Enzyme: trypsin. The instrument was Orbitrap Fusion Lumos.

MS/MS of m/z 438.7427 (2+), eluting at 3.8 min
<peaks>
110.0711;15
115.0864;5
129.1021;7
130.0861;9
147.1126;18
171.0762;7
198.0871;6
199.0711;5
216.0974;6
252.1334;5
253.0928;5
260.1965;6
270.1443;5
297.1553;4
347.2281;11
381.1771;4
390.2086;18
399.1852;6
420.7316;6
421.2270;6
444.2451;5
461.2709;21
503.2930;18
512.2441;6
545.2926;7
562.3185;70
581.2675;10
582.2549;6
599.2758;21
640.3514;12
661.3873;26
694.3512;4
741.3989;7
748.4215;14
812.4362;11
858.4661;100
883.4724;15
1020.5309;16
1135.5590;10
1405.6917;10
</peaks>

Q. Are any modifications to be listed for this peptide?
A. The answer is no.

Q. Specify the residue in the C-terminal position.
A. Lysine (K).

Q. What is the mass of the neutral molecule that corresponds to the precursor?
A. Take the m/z, subtract 1.00728, multiply what remains by 2, and you get 875.471 Da.

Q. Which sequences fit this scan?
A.
- QSVTNSIK: 0.99

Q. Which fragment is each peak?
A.
147.11 → y1
260.20 → y2
347.23 → y3
461.27 → y4
562.32 → y5
661.39 → y6
748.42 → y7
216.10 → b2
129.10 → y1-H2O
130.09 → y1-NH3
444.25 → y4-NH3
545.29 → y5-NH3
198.09 → b2-H2O
199.07 → b2-NH3
297.16 → b3-H2O
399.19 → b4-NH3
512.24 → b5-H2O
599.28 → b6-H2O

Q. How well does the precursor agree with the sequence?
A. Expected m/z 438.7429; deviation -0.5 ppm.

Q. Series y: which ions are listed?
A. y1, y2, y3, y4, y5, y6 and y7.